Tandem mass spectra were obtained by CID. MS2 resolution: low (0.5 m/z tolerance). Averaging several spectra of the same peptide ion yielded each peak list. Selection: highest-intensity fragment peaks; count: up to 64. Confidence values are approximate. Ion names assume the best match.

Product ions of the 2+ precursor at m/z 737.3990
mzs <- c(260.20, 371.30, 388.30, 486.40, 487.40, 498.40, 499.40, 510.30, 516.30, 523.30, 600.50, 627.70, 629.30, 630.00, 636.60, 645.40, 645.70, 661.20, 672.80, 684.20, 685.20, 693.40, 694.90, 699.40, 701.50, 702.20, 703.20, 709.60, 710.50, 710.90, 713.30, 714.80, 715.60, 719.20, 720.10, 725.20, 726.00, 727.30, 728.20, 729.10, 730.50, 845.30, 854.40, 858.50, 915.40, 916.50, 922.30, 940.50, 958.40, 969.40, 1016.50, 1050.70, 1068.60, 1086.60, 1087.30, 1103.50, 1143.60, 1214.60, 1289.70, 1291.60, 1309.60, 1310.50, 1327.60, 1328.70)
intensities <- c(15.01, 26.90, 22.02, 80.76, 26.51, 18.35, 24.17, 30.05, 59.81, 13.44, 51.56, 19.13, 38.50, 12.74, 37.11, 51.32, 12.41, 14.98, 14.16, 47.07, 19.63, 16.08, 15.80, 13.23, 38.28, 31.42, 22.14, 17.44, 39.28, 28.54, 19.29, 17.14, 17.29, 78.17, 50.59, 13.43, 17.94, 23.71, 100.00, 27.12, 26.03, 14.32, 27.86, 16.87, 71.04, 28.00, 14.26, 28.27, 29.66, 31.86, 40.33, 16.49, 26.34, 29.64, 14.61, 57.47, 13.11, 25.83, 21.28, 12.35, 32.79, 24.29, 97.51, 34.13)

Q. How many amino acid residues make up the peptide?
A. 14 residues in total.

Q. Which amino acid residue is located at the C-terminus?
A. Lysine, i.e. K.

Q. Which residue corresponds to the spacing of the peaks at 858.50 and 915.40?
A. Spacing 56.90 -> glycine (G), residue mass 57.02.

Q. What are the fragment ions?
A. {"y2 +IK": 260.20, "y3 +Q": 388.30, "y4 +Q": 516.30, "y5 +L": 629.30, "y6 +T": 730.50, "y7 +Q": 858.50, "y8 +G": 915.40, "y9 +T": 1016.50, "y10 +S": 1103.50, "y12 +GE": 1289.70, "y12++": 645.40, "y13++ +I": 702.20, "b9": 845.30, "b10 +L": 958.40, "b13 +QQI": 1327.60, "y6-NH3": 713.30, "b8-NH3": 727.30, "b13-H2O": 1309.60, "b11 or y10-NH3": 1086.60, "b12 or y11-H2O": 1214.60, "prec-H2O++": 728.20, "y8 isotope": 916.50, "b13-H2O isotope": 1310.50, "b13 isotope": 1328.70}

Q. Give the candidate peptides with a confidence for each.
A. AIGESTGQTLQQIK
Chance of being right: 99%
Runners-up: none in contention

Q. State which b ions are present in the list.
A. b9, b10 and b13.

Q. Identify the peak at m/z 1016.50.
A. Assignment for m/z 1016.50: y9, i.e. the last 9 residues (TGQTLQQIK), charge 1+.